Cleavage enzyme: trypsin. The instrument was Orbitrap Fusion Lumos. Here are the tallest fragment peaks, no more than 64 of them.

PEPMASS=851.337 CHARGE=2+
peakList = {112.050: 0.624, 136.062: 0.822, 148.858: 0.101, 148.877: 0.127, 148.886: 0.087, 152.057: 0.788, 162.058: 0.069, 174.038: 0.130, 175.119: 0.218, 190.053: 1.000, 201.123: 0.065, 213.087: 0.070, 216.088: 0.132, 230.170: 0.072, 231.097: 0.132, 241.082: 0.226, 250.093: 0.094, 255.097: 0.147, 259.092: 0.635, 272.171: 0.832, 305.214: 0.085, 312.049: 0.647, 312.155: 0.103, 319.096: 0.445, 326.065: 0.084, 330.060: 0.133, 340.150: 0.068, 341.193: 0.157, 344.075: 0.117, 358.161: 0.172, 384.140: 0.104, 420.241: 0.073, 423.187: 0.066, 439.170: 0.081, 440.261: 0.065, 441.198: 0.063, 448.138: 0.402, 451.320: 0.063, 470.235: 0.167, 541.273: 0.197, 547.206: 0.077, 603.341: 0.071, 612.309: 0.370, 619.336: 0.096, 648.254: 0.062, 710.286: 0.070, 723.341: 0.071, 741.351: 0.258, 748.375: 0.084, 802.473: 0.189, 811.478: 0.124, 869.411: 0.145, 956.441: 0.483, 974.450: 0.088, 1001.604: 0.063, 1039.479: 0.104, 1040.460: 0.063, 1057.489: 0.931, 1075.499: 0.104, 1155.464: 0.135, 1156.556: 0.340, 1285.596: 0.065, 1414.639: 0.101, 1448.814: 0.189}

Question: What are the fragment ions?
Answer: 175.119 = y1 +R | 272.171 = y2 +P | 439.170 = y3 +S[Phospho] | 710.286 = y6 +AAE | 1155.464 = y10 | 190.053 = b1 +[Acetyl]-M[Oxidation] | 319.096 = b2 +E | 448.138 = b3 +E | 547.206 = b4 +V | 648.254 = b5 +T | 341.193 = y3-98 | 470.235 = y4-98 | 541.273 = y5-98 | 612.309 = y6-98 | 741.351 = y7-98 | 869.411 = y8-98 | 956.441 = y9-98 | 1057.489 = y10-98 | 1156.556 = y11-98 | 1285.596 = y12-98 | 1414.639 = y13-98 | 255.097 = b2-64 | 384.140 = b3-64 | 162.058 = a1 | 201.123 = internal VT | 231.097 = internal EE-28 | 241.082 = internal EE-18 | 259.092 = internal EE | 340.150 = internal EEV-18 | 358.161 = internal EEV

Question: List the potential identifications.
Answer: [Acetyl]-M[Oxidation]EEVTSQEAAES[Phospho]PR
Estimated probability: 99%

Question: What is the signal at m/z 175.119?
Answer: m/z 175.119 represents y1, namely the last residue (R), charge 1+.

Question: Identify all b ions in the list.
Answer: b1, b2, b3, b4 and b5.